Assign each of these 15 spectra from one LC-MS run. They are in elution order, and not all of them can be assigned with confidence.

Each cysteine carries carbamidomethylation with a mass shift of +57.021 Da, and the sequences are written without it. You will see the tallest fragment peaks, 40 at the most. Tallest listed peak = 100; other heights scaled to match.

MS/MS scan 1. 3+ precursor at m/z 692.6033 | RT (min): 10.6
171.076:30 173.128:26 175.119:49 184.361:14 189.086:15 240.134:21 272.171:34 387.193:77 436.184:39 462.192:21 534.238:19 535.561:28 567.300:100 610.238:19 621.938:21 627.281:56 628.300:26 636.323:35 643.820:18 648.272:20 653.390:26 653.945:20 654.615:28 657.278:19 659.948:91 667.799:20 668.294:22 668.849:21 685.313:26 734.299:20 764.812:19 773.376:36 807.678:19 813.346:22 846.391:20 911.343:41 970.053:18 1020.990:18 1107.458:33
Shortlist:
1. STANHDSES[Phospho]PVHS[Phospho]PSAHR - 0.65
2. STANHDS[Phospho]ESPVHS[Phospho]PSAHR - 0.15
3. S[Phospho]TANHDSESPVHS[Phospho]PSAHR - 0.05
Explained peaks for the first candidate:
mz,ion
567.300,y5
659.948,prec-H3PO4(3+)
387.193,y7-H3PO4(2+)
175.119,y1
911.343,b9-H3PO4
436.184,y7(2+)
773.376,y7-H3PO4
636.323,y6-H3PO4
1107.458,b11-H3PO4
171.076,b2-H2O
734.299,y6
534.238,y9(2+)
189.086,b2

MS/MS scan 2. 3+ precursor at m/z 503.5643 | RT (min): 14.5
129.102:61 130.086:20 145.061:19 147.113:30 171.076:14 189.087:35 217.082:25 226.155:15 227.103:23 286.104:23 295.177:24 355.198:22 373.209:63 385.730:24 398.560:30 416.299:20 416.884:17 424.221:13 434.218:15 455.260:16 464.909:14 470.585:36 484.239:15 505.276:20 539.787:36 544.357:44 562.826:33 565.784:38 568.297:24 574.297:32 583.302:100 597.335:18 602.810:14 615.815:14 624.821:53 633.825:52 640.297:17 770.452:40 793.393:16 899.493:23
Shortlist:
1. GSTSS[Phospho]TRLHEPEK - 0.90
Modifications: phosphorylation on S5
Monoisotopic mass: 1507.6668 Da
Error: +2.8 ppm
Order not shown by the fragments: G1-S2, T3-S5, T6-E10, P11-E12
Explained peaks:
mz,ion
583.302,y10-H3PO4(2+)
373.209,y3
129.102,y1-H2O
633.825,y11-H3PO4(2+)
539.787,y9-H3PO4(2+)
147.113,y1
355.198,y3-H2O
505.276,y8(2+)
130.086,y1-NH3
145.061,b2
484.239,y4-H2O

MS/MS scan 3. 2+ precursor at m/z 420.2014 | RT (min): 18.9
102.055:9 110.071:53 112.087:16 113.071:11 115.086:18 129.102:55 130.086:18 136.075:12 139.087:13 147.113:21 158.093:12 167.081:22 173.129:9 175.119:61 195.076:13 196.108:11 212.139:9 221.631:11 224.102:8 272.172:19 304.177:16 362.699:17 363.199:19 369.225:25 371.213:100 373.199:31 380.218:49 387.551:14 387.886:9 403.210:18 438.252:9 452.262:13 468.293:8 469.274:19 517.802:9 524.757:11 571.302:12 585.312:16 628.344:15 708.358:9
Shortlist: none found

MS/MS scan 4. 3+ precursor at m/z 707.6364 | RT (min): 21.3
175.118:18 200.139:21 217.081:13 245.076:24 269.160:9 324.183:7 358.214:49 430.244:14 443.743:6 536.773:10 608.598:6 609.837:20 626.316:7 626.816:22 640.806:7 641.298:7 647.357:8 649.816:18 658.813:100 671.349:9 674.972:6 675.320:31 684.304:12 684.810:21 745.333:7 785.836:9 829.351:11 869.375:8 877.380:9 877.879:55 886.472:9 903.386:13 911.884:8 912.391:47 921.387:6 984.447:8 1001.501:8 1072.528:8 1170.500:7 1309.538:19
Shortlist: unknown

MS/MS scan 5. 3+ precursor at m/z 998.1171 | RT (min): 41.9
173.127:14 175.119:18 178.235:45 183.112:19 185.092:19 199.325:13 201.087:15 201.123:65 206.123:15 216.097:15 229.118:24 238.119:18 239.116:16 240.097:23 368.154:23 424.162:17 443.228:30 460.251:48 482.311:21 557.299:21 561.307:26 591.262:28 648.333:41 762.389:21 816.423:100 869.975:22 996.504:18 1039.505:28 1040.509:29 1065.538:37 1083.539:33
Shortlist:
1. EVLGQQGYIGHGGDPSSEPTS[Phospho]PASTPSTR - 0.80
2. EVLGQQGYIGHGGDPSSEPT[Phospho]SPASTPSTR - 0.10
Explained peaks for the first candidate:
mz,ion
816.423,y8
201.123,a2
460.251,y4
648.333,y6
1083.539,y11-H3PO4
443.228,y4-NH3
591.262,y11(2+)
561.307,y5
229.118,b2
185.092,internal PS
175.119,y1

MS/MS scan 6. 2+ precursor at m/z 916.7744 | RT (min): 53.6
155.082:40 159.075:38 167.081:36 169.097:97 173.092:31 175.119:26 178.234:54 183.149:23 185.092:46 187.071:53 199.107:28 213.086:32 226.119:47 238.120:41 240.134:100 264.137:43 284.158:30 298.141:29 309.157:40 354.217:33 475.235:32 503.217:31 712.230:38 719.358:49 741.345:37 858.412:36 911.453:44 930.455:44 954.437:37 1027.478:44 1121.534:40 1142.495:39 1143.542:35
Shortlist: no peptide assigned

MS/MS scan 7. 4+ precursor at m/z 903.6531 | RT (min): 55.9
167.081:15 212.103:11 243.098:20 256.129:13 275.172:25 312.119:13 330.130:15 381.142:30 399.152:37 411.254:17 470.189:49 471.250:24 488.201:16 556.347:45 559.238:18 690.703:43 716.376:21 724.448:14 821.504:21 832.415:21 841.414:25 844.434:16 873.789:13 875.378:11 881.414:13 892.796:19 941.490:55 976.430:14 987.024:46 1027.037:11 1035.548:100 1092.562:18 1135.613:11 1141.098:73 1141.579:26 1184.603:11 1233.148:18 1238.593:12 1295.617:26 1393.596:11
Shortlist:
1. [Acetyl]-AESSAATQSPSVSSSSSGAEPSALGGGGGS[Phospho]PGACPALGAK - 0.90
Modifications: acetylation on the N-terminus and phosphorylation on S30
Monoisotopic mass: 3610.5730 Da
Error: +2.8 ppm
Order not shown by the fragments: A1-E2, S4-A5, T7-S9, P10-L24, G25-S30, G32-A33, P35-L37, G38-K40
Explained peaks:
mz,ion
941.490,y10
470.189,b5-H2O
556.347,y6
399.152,b4-H2O
1295.617,y16-H3PO4
275.172,y3
471.250,y10(2+)
716.376,y7
832.415,y20-H3PO4(2+)
243.098,b2
559.238,b6
844.434,y9
488.201,b5
330.130,b3
256.129,internal PSA
312.119,b3-H2O
1238.593,y15-H3PO4
875.378,b9
1393.596,y16

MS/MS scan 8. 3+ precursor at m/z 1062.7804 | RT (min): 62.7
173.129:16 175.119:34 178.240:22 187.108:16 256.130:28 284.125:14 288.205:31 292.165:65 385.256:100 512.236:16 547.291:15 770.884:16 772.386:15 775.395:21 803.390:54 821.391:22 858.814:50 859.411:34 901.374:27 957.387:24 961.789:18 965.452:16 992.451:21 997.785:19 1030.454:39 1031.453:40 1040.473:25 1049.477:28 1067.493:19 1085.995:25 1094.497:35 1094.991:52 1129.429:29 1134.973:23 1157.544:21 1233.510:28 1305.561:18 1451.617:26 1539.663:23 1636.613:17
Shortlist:
1. KYS[Phospho]DVEVPASVTGHSFASDGDSGTCS[Phospho]PLR - 0.75
2. KYS[Phospho]DVEVPASVTGHSFASDGDSGT[Phospho]CSPLR - 0.05
Explained peaks for the first candidate:
mz,ion
385.256,y3
292.165,b2
803.390,b7-H3PO4
1094.991,y22-H3PO4(2+)+i
1031.453,y10-H3PO4
1094.497,y22-H3PO4(2+)
175.119,y1
859.411,y8-H3PO4
288.205,y2
1129.429,y10
1233.510,y12-H3PO4
256.130,internal PAS
901.374,b7
1451.617,y14-H3PO4
957.387,y8
1134.973,y22-NH3(2+)
1636.613,y15
187.108,internal SV
772.386,y7-H3PO4

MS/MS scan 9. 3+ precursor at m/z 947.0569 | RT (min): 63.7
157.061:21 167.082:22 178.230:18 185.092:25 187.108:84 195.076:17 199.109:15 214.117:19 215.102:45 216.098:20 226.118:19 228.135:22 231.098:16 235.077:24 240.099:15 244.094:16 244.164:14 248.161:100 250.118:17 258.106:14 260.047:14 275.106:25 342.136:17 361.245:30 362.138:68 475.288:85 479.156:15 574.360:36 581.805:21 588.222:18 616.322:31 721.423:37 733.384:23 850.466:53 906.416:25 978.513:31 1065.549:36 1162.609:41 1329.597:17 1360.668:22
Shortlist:
1. DVM[Oxidation]SDETNNEETES[Phospho]PSQEFVNITK - 0.95
Modifications: oxidation on M3 and phosphorylation on S14
Monoisotopic mass: 2838.1427 Da
Error: +2.2 ppm
Order not shown by the fragments: D1-V2, S4-E13, T23-K24
Explained peaks:
mz,ion
248.161,y2
475.288,y4
187.108,a2
362.138,b3
850.466,y7
215.102,b2
1162.609,y10
721.423,y6
574.360,y5
1065.549,y9
616.322,y11-H3PO4(2+)
978.513,y8
361.245,y3
185.092,internal PS
235.077,internal M[Oxidation]S
228.135,internal NI
1360.668,y12-H3PO4
167.082,internal PS-H2O
581.805,y10(2+)
216.098,internal TN
214.117,internal VN
1329.597,y11
244.094,internal NE
231.098,internal ET
240.099,internal QE-H2O
258.106,internal QE

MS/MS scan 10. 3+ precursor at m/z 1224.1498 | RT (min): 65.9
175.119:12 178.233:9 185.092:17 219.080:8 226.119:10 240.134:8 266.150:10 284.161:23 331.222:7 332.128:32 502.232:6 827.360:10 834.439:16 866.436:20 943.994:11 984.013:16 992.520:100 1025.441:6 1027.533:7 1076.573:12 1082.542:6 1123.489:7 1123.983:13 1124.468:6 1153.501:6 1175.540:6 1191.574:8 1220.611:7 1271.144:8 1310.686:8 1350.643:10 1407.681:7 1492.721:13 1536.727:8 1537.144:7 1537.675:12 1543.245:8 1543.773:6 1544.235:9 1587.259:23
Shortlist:
1. GPSSQEDESGGLEDS[Phospho]PDRGACST[Phospho]PEMPQFESVK - 0.10
2. GPS[Phospho]SQEDESGGLEDSPDRGACST[Phospho]PEMPQFESVK - 0.05
3. GPSS[Phospho]QEDESGGLEDSPDRGACST[Phospho]PEMPQFESVK - 0.05
4. GPSSQEDESGGLEDS[Phospho]PDRGACS[Phospho]TPEMPQFESVK - 0.05
Explained peaks for the first candidate:
mz,ion
834.439,y7
1191.574,y10

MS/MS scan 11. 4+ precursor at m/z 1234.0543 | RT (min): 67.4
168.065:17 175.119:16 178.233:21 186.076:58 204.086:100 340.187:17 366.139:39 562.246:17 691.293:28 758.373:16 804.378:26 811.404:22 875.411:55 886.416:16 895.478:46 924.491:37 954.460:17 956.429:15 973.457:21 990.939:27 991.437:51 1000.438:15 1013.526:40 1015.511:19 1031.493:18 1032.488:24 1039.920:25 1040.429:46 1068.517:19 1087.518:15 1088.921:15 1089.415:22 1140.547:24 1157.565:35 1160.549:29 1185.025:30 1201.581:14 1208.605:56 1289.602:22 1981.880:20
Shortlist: unknown

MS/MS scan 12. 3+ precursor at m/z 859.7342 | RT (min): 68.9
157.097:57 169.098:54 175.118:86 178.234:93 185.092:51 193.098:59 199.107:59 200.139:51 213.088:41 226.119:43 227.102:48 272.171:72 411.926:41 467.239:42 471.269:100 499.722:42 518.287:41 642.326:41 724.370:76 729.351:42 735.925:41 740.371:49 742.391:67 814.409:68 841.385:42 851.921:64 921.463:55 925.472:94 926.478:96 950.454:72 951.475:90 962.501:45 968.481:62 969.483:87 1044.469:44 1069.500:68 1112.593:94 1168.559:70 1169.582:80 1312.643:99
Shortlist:
1. SRSPVDSPVPAS[Phospho]MFAPEPSSPGAAR - 0.75
2. SRSPVDSPVPASMFAPEPSS[Phospho]PGAAR - 0.10
Explained peaks for the first candidate:
mz,ion
471.269,y5
926.478,b9+i
925.472,b9
175.118,y1
724.370,y8-H2O
950.454,y10-H2O
1168.559,y12-H2O
742.391,y8
968.481,y10
226.119,internal PGA
729.351,b7
642.326,b6

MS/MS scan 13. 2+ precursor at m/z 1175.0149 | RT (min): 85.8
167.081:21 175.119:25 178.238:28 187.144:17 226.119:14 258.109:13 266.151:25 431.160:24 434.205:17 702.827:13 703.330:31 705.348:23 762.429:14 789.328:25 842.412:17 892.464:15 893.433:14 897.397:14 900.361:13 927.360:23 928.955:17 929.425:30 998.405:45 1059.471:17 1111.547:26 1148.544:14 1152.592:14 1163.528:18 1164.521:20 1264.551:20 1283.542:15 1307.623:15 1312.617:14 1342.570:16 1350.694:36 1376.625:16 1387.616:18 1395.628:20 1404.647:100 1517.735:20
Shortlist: no peptide assigned

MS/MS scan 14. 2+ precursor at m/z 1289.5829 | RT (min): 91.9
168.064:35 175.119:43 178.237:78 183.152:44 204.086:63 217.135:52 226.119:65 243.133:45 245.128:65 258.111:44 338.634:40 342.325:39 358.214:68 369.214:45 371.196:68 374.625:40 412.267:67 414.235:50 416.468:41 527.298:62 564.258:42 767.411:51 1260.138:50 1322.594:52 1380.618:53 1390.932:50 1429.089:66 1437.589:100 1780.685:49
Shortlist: no peptide assigned

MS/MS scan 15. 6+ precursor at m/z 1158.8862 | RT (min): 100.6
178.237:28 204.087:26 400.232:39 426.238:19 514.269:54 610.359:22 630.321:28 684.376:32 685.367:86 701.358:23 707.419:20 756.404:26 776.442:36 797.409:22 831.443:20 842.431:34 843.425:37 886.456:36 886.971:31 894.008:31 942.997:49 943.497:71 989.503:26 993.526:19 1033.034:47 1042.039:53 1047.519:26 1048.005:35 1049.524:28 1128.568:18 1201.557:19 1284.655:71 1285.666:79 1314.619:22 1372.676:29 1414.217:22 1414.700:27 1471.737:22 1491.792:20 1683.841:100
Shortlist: unidentified

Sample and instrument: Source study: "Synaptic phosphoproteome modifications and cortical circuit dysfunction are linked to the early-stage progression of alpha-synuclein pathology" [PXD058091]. The sample material stems from Mus musculus. Mice were injected in the cortex or striatum with mouse alpha-synuclein preformed fibrils (PFFs) or monomeric alpha-synuclein as control to model early synucleinopathy. Phosphoproteomics of sensorimotor cortex homogenates 3 months post-injection compares PFF- versus monomer-injected animals for each injection site. Conditions of this sample: strain: C57; material: sensorimotor cortex homogenate; treatment: monomeric alpha-synuclein (control); time: 3 months post-injection; extract: phosphopeptide enrichment (PolyMAC). Cleaved with trypsin. Data were collected with HCD fragmentation on Orbitrap Fusion Lumos.